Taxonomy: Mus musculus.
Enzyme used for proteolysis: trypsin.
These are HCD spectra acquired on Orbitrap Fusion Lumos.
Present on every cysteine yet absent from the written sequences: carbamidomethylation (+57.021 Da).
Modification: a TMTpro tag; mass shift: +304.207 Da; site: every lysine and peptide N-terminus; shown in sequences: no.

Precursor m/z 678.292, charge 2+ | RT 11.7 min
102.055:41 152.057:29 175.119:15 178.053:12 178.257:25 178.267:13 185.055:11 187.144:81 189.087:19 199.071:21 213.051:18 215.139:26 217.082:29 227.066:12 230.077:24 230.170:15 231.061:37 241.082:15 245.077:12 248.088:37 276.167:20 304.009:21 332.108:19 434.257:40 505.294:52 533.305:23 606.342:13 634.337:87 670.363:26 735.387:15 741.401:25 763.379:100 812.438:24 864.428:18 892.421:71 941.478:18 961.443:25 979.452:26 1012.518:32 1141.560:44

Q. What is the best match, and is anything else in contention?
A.
#1 EAEEESEDN (prob. 0.99)

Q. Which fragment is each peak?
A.
248.088 → y2+
434.257 → b1+
505.294 → b2+
634.337 → b3+
763.379 → b4+
892.421 → b5+
979.452 → b6+
230.077 → y2-H2O+
231.061 → y2-NH3+
961.443 → b6-H2O+
606.342 → a3+
735.387 → a4+
864.428 → a5+
189.087 → int. ES-CO
199.071 → int. ES-H2O
217.082 → int. ES
227.066 → int. ED-H2O
245.077 → int. ED
332.108 → int. SED
102.055 → immonium E

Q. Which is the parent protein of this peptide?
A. Eukaryotic translation initiation factor 4 gamma 3 (Eif4g3, Q80XI3), residues 1571 to 1579.

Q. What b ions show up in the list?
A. b1, b2, b3, b4, b5 and b6.